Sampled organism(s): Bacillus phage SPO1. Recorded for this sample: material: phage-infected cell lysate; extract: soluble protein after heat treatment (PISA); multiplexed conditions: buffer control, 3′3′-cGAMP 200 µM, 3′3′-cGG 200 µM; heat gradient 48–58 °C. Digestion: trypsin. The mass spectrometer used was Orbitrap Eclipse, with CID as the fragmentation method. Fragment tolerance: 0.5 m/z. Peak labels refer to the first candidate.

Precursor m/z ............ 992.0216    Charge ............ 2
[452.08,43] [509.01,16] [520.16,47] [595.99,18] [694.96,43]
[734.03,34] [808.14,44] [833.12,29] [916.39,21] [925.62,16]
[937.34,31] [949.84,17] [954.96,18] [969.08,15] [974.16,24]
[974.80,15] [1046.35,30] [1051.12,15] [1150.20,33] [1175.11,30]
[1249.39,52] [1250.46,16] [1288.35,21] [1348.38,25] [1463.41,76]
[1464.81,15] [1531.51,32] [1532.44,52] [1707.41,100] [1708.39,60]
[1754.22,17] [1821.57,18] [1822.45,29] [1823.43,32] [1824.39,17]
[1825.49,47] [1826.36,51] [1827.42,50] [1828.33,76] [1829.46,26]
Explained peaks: y4 = 520.16, y6 +VD = 734.03, y7 +V = 833.12, y9 +NV = 1046.35, y10 +E = 1175.11, y11 +L = 1288.35, y14 +GSV = 1531.51, b1 +[TMTpro]-F = 452.08, b2 +G = 509.01, b3 +S = 595.99, b4 +V = 694.96, b5 +L = 808.14, b6 +E = 937.34, b7 +N = 1051.12, b8 +V = 1150.20, b9 +V = 1249.39, b10 +V = 1348.38, b11 +D = 1463.41, b13 +ED = 1707.41, b9 isotope = 1250.46, b13 isotope = 1708.39
Sequence: [TMTpro]-FGSVLENVVVDEDTR
Match confidence: near certain
Formula: C80[13C]7H140N20[15N]2O30
Matched intensity: 59%
Order not fixed by the main ion series: E12-D13, T14-R15